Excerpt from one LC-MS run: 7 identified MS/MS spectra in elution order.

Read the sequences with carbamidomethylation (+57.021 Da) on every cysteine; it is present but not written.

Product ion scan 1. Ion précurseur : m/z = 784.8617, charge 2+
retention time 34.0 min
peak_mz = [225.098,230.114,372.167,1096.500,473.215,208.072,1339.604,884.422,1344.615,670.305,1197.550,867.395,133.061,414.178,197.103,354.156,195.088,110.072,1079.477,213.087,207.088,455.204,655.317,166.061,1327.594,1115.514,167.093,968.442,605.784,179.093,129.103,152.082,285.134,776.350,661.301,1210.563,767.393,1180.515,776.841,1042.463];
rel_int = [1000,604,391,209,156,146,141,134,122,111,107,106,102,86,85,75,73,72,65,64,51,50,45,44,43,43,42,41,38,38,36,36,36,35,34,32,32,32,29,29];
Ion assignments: 133.061 (y1 +N) | 230.114 (y2 +P) | 884.422 (y8) | 1096.500 (y10 +PN[Deamidated]) | 1197.550 (y11 +T) | 1344.615 (y12 +F) | 225.098 (b2 +SH) | 372.167 (b3 +F) | 473.215 (b4 +T) | 1042.463 (b9) | 1210.563 (b11 +PA) | 605.784 (b11++) | 1339.604 (b12 +E) | 670.305 (b12++) | 213.087 (y2-NH3) | 867.395 (y8-NH3) | 1079.477 (y10-NH3) | 1180.515 (y11-NH3) | 1327.594 (y12-NH3) | 207.088 (b2-H2O) | 354.156 (b3-H2O) | 455.204 (b4-H2O) | 661.301 (b12-H2O++) | 197.103 (a2) | 776.350 (parent-NH3++) | 285.134 (int(HF)) | 110.072 (immonium H)
Interpretation: SHFTPN[Deamidated]SRNPAEPN
Probability correct: 99%
Also possible: none
Mods: deamidation on N6
Theoretical neutral mass: 1567.7015 Da
Measured neutral mass: 1567.709 Da

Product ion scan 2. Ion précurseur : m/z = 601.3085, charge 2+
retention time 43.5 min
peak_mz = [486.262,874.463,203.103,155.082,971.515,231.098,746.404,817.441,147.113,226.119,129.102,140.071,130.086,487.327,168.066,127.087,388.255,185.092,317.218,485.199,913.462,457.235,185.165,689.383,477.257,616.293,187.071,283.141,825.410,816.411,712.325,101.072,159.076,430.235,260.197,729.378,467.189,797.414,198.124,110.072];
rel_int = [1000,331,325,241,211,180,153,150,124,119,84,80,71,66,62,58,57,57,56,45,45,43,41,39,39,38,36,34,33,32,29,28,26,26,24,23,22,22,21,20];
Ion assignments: 147.113 (y1 +K) | 260.197 (y2 +I) | 317.218 (y3 +G) | 388.255 (y4 +A) | 487.327 (y5 +V) | 689.383 (y7 +SD) | 746.404 (y8 +G) | 817.441 (y9 +A) | 874.463 (y10 +G) | 971.515 (y11 +P) | 486.262 (y11++) | 231.098 (b2 +TE) | 129.102 (y1-H2O) | 130.086 (y1-NH3) | 729.378 (y8-NH3) | 477.257 (y11-H2O++) | 203.103 (a2) | 127.087 (int(PG-CO)) | 155.082 (int(PG)) | 226.119 (int(PGA)) | 283.141 (int(PGAG)) | 485.199 (int(PGAGSD))
Interpretation: TEPGAGSDVAGIK
Probability correct: 99%
Also possible: none
Mods: none
Theoretical neutral mass: 1200.5986 Da
Measured neutral mass: 1200.602 Da

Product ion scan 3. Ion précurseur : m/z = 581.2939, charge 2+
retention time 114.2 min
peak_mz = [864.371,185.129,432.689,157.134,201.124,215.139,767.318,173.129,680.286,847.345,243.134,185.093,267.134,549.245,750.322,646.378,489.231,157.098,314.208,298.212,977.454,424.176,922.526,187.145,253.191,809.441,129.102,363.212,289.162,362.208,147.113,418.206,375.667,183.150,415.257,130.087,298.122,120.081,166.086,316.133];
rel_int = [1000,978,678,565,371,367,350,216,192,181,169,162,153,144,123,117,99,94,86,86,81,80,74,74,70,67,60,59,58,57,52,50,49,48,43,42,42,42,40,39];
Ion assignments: 289.162 (y2 +RN) | 418.206 (y3 +E) | 549.245 (y4 +M) | 680.286 (y5 +M) | 767.318 (y6 +S) | 864.371 (y7 +P) | 432.689 (y7++) | 977.454 (y8 +L) | 489.231 (y8++) | 185.129 (b2 +AL) | 298.212 (b3 +L) | 847.345 (y7-NH3) | 424.176 (y7-NH3++) | 157.134 (a2) | 157.098 (int(PS-CO)) | 185.093 (int(PS)) | 298.122 (int(PSM-H2O)) | 316.133 (int(PSM))
Interpretation: ALLPSMMERN
Probability correct: 99%
Also possible: none
Mods: none
Theoretical neutral mass: 1160.5682 Da
Measured neutral mass: 1160.573 Da

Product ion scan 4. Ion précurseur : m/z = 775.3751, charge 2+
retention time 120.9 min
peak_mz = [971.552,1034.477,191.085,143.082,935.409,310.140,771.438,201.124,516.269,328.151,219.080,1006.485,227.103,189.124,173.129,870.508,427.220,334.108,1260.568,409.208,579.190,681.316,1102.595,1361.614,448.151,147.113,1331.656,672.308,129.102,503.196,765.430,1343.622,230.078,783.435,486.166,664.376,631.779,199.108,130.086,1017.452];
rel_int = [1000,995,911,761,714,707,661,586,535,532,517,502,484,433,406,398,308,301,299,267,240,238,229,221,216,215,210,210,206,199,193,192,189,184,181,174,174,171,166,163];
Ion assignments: 189.124 (y2 +VA) | 516.269 (y5 +PET) | 771.438 (y7 +RV) | 870.508 (y8 +V) | 971.552 (y9 +T) | 1102.595 (y10 +M) | 1331.656 (y12 +DN) | 219.080 (b2 +SM) | 334.108 (b3 +D) | 448.151 (b4 +N) | 579.190 (b5 +M) | 935.409 (b8 +TVR) | 1034.477 (b9 +V) | 1260.568 (b11 +PE) | 1361.614 (b12 +T) | 681.316 (b12++) | 1017.452 (b9-NH3) | 1343.622 (b12-H2O) | 672.308 (b12-H2O++) | 191.085 (a2) | 1006.485 (a9) | 173.129 (int(TV-CO)) | 199.108 (int(PE-CO)) | 201.124 (int(TV)) | 227.103 (int(PE)) | 230.078 (int(DN)) | 310.140 (int(PET-H2O)) | 328.151 (int(PET)) | 427.220 (int(VPET))
Interpretation: SMDNMTVRVPETVA
Probability correct: 99%
Also possible: none
Mods: none
Theoretical neutral mass: 1548.7276 Da
Measured neutral mass: 1548.736 Da

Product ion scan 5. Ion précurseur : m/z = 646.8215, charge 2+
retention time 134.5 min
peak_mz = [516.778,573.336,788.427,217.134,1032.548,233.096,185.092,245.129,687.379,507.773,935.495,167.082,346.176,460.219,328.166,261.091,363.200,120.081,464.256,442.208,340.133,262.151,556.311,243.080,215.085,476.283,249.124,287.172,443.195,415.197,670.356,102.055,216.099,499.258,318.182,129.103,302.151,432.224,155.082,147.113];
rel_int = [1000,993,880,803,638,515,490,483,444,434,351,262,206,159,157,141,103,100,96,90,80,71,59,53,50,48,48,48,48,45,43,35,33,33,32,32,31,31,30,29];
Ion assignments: 262.151 (y2 +RS) | 363.200 (y3 +T) | 476.283 (y4 +L) | 573.336 (y5 +P) | 287.172 (y5++) | 687.379 (y6 +N) | 788.427 (y7 +T) | 935.495 (y8 +F) | 1032.548 (y9 +P) | 516.778 (y9++) | 261.091 (b2 +EM) | 346.176 (y3-NH3) | 556.311 (y5-NH3) | 670.356 (y6-NH3) | 507.773 (y9-H2O++) | 243.080 (b2-H2O) | 340.133 (b3-H2O) | 102.055 (a1) | 233.096 (a2) | 216.099 (int(TN)) | 217.134 (int(PF-CO)) | 245.129 (int(PF)) | 249.124 (int(FT)) | 460.219 (int(PFTN)) | 120.081 (immonium F)
Interpretation: EMPFTNPLTRS
Probability correct: 99%
Also possible: none
Mods: none
Theoretical neutral mass: 1291.6231 Da
Measured neutral mass: 1291.628 Da

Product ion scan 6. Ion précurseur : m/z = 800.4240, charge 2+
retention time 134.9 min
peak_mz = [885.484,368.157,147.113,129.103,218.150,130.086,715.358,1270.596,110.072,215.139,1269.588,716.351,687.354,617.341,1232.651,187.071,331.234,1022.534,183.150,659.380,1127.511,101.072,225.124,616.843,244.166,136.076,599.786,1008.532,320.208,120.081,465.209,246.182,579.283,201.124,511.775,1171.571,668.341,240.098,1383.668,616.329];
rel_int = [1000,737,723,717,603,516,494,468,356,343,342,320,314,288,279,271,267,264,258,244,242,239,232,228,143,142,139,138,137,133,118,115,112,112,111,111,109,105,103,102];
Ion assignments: 147.113 (y1 +K) | 218.150 (y2 +A) | 331.234 (y3 +L) | 659.380 (y6 +WAA) | 885.484 (y8 +PE) | 1022.534 (y9 +H) | 511.775 (y9++) | 616.843 (y11++ +PL) | 240.098 (b2 +[Gln->pyro-Glu]-QQ) | 368.157 (b3 +Q) | 465.209 (b4 +P) | 715.358 (b6 +LH) | 599.786 (b10++) | 1269.588 (b11 +A) | 129.103 (y1-H2O) | 130.086 (y1-NH3) | 201.124 (y2-NH3) | 687.354 (a6) | 668.341 (int(PEWAAL)) | 101.072 (immonium Q) | 110.072 (immonium H) | 617.341 (y11++ isotope) | 1270.596 (b11 isotope)
Interpretation: [Gln->pyro-Glu]-QQQPLHPEWAALAK
Probability correct: 90%
Also possible: none
Mods: cyclisation to pyroglutamate on the N-terminus
Theoretical neutral mass: 1598.8205 Da
Measured neutral mass: 1598.833 Da

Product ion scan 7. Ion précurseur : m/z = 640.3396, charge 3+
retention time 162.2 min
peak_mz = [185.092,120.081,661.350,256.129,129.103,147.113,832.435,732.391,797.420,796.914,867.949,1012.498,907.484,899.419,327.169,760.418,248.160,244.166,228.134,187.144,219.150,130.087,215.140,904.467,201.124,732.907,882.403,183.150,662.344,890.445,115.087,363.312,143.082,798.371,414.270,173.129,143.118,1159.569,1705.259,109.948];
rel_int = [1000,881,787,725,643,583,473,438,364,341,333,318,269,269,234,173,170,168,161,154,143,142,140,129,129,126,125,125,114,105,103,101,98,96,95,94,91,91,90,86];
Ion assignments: 147.113 (y1 +K) | 248.160 (y2 +T) | 661.350 (y6) | 760.418 (y7 +V) | 907.484 (y8 +F) | 732.391 (y13++) | 796.914 (y14++ +E) | 832.435 (y15++ +A) | 867.949 (y16++ +A) | 185.092 (b2 +[Acetyl]-AA) | 256.129 (b3 +A) | 327.169 (b4 +A) | 798.371 (b8) | 899.419 (b9 +T) | 1012.498 (b10 +L) | 1159.569 (b11 +F) | 129.103 (y1-H2O) | 130.087 (y1-NH3) | 882.403 (b9-NH3) | 228.134 (a3) | 115.087 (int(AA-CO)) | 143.082 (int(AA)) | 187.144 (int(TL-CO)) | 215.140 (int(TL)) | 120.081 (immonium F) | 797.420 (y14++ isotope)
Interpretation: [Acetyl]-AAAAEADRTLFVGNLETK
Probability correct: 90%
Also possible: none
Mods: acetylation on the N-terminus
Theoretical neutral mass: 1917.9796 Da
Measured neutral mass: 1917.997 Da

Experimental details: The sample was sourced from Homo sapiens. Sample details: method: Q Exactive, LC-MS/MS. Fragmented using HCD.